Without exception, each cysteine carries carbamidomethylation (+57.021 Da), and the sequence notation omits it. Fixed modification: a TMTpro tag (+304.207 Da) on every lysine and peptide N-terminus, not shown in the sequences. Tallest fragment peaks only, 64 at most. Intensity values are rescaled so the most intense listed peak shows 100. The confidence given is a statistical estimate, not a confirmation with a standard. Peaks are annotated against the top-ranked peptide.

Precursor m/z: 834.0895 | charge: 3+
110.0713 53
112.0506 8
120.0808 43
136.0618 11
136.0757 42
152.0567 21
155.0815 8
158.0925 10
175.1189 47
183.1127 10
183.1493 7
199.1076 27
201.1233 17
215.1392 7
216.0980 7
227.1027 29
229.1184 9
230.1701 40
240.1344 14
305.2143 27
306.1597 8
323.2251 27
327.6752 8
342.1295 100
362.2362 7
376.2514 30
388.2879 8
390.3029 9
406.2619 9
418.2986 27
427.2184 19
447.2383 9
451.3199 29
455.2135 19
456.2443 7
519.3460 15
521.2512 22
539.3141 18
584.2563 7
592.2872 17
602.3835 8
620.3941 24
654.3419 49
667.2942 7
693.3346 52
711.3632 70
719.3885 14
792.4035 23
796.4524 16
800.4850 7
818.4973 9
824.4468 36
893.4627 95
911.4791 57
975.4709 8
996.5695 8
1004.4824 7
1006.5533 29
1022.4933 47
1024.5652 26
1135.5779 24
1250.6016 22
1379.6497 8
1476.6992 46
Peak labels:
  175.1189 y1 +R
  306.1597 y2 +M
  521.2512 y4 +SQ
  592.2872 y5 +A
  693.3346 y6 +T
  792.4035 y7 +V
  1022.4933 y9 +ET
  1135.5779 y10 +I
  1250.6016 y11 +D
  1379.6497 y12 +E
  1476.6992 y13 +P
  376.2514 b1 +A
  539.3141 b2 +Y
  654.3419 b3 +D
  711.3632 b4 +G
  824.4468 b5 +L
  911.4791 b6 +S
  1024.5652 b7 +L
  158.0925 y1-NH3
  1004.4824 y9-H2O
  1006.5533 b7-H2O
  796.4524 a5
  996.5695 a7
  183.1127 internal LS-H2O
  199.1076 internal PE-CO
  201.1233 internal LS
  216.0980 internal SQ
  227.1027 internal PE
  229.1184 internal DI
  342.1295 internal PED
  427.2184 internal SLPE
  455.2135 internal LPED
  584.2563 internal PEDIE
  136.0757 imm Y
  305.2143 intact tag
Best candidate: AYDGLSLPEDIETVTASQMR (confidence 99%)
Molecular formula: C101[13C]7H175N25[15N]2O38S
Precursor mass error: -0.8 ppm
Cleavages seen: 17 of 19
Order taken from the database: E12-T13, S17-Q18

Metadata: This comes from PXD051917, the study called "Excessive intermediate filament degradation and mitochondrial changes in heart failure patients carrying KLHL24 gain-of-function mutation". Origin (species): Homo sapiens. Peptides were produced with trypsin as the protease. The instrument was Orbitrap Exploris 480, and the fragmentation method was HCD.